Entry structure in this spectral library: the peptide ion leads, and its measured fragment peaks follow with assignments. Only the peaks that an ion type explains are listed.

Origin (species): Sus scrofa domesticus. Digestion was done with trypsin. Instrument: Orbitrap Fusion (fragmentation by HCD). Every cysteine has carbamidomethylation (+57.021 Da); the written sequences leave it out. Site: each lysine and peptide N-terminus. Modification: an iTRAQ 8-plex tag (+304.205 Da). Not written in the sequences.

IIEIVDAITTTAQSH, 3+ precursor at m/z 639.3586
110.071 14 imm. H
156.077 29 y1
243.109 28 y2
328.187 11 int(IVD)
390.298 9 a1
418.292 52 b1
442.207 11 y4
531.376 37 b2
543.254 9 y5
644.306 10 y6
660.419 100 b3
745.353 18 y7
773.505 34 b4
858.434 9 y8
987.600 23 b6
1058.637 11 b7
Confidence in the match: firm, 99%

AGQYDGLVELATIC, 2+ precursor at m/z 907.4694
136.076 29 imm. Y
179.049 73 y1
292.133 22 y2
376.245 27 b1
561.326 26 b3
839.415 28 b5
896.437 80 b6
981.526 22 a7
1009.522 100 b7
1108.585 33 b8
1237.628 45 b9
Confidence in the match: firm, 99%

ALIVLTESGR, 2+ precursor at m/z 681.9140
158.093 30 y1-NH3
175.119 100 y1
302.144 17 y3-NH3
319.172 52 y3
549.263 24 y5
602.416 37 b3
662.347 33 y6
701.493 22 b4
761.417 52 y7
874.502 65 y8
987.585 84 y9
Confidence in the match: firm, 99%

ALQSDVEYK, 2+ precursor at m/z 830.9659
136.076 9 imm. Y
305.207 32 whole tag
348.249 8 a1
376.244 100 b1
451.314 51 y1
461.338 10 a2
489.328 34 b2
614.381 19 y2
617.390 28 b3
704.416 6 b4
743.411 7 y3
801.431 6 b5-H2O
819.448 44 b5
842.494 16 y4
918.517 13 b6
1044.535 8 y6
1047.563 20 b7
1172.581 5 y7
1210.611 8 b8
1285.676 7 y8
Confidence in the match: firm, 99%